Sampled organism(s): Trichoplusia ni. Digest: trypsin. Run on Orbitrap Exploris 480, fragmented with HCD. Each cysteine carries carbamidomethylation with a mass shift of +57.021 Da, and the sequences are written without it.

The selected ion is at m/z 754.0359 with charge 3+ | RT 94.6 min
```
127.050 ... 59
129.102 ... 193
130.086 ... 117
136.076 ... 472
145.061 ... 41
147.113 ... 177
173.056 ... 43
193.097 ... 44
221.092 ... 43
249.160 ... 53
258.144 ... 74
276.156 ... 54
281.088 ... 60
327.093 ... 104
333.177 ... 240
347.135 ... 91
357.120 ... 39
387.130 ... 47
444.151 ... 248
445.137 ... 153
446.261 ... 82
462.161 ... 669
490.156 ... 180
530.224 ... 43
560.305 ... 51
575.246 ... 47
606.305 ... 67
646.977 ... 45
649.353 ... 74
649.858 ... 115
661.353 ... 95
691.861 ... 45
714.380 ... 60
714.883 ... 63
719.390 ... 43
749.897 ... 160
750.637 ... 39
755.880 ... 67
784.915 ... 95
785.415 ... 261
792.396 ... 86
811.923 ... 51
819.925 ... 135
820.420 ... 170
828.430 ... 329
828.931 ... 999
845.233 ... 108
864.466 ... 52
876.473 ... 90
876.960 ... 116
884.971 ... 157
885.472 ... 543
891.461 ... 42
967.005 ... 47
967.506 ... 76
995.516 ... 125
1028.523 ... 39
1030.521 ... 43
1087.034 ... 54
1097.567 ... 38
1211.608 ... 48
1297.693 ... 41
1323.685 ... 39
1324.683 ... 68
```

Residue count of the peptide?
The peptide has 21 residues.

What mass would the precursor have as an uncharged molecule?
Taking the proton mass 1.00728 off the m/z and then multiplying by 3 gives 2259.086 Da.

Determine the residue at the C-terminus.
Residue: lysine (K).

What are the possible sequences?
DGN[+0.9840]GFISAAELRHVMTNLGEK (strong)

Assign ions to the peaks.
{"y1-H2O": 129.102, "y1-NH3": 130.086, "a2": 145.061, "y1": 147.113, "b2": 173.056, "y2-H2O": 258.144, "y2": 276.156, "b4-H2O": 327.093, "y3": 333.177, "y4": 446.261, "y5": 560.305, "y11(2+)": 649.353, "y11(2+) 13C": 649.858, "y6": 661.353, "y14(2+)": 784.915, "y7": 792.396, "y15-NH3(2+)": 819.925, "y15-NH3(2+) 13C": 820.420, "y15(2+)": 828.430, "y16(2+)": 884.971, "y8": 891.461, "y9": 1028.523}

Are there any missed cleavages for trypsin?
Yes: after R12 (1 in all).

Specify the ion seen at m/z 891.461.
m/z 891.461 is y8: the last 8 residues (VMTNLGEK), charge 1+.